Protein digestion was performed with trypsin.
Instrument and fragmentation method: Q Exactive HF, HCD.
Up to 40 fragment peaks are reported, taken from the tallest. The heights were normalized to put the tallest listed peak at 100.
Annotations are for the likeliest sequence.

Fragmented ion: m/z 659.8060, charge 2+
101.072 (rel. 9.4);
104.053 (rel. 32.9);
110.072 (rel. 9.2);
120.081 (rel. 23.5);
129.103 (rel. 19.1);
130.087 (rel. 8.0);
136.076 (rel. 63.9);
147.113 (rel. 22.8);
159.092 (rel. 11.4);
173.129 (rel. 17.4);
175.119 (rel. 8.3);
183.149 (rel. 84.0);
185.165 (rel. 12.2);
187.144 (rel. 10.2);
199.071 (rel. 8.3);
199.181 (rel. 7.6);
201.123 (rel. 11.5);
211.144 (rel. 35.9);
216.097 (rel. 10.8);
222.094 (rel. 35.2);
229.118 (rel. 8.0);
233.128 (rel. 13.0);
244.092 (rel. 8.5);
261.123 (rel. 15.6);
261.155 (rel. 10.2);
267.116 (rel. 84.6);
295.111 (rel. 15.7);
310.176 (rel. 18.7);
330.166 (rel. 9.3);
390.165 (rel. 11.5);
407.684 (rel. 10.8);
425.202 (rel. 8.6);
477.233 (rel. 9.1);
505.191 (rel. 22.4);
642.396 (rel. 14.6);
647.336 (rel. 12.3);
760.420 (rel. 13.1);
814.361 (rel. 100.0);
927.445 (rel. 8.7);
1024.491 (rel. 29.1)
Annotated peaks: y(1) at 147.113 | y(2) at 310.176 | y(3) at 425.202 | y(6) at 814.361 | y(6)++ at 407.684 | y(7) at 927.445 | y(8) at 1024.491 | b(2) at 295.111 | y(1)-H2O at 129.103 | y(1)-NH3 at 130.087 | a(2) at 267.116 | int. PL-CO at 183.149 | int. PL at 211.144 | int. YP-CO at 233.128 | int. YP at 261.123 | int. PYE at 390.165 | int. PYED at 505.191 | imm. M at 104.053 | imm. Y at 136.076
Possible peptides:
#1 MYPLPYEDYK - 0.99
Modified residues: none
Elemental formula: C63H87N11O18S
Precursor error: +1.8 ppm
Intensity explained: 70%
Bond coverage: 6 of 9
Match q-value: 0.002
Peptide ends: one end was not made by the enzyme